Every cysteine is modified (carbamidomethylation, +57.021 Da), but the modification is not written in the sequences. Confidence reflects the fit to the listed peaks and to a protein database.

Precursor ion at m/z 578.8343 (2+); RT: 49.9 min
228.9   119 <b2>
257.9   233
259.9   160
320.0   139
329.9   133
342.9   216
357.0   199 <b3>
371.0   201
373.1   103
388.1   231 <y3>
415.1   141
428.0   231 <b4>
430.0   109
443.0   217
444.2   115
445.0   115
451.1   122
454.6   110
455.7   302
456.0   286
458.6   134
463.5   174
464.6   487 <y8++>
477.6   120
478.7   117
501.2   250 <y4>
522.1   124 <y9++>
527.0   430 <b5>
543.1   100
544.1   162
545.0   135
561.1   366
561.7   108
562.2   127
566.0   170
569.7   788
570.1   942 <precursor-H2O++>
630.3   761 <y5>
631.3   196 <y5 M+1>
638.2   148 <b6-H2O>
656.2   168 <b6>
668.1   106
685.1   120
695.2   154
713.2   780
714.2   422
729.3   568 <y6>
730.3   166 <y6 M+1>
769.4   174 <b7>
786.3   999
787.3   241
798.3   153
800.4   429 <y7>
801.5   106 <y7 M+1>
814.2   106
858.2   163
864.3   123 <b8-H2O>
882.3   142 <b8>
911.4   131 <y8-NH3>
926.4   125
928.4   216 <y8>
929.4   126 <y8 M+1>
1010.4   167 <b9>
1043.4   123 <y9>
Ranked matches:
1. IDQAVELLQK	99%
PTMs: none
Chemical formula: C51H89N13O17
Error: +3.5 ppm
Share of listed intensity explained: 44%
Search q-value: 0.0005
Stretches of unproven order: none

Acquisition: Organism of origin: Rhizobium cf. leguminosarum. The sample: material: whole cell lysate; treatment: sulfoquinovose. The digesting enzyme was trypsin. Fragment spectra were generated by CID and measured on LTQ Orbitrap Elite. The fragment scans are low resolution (about ±0.5 m/z).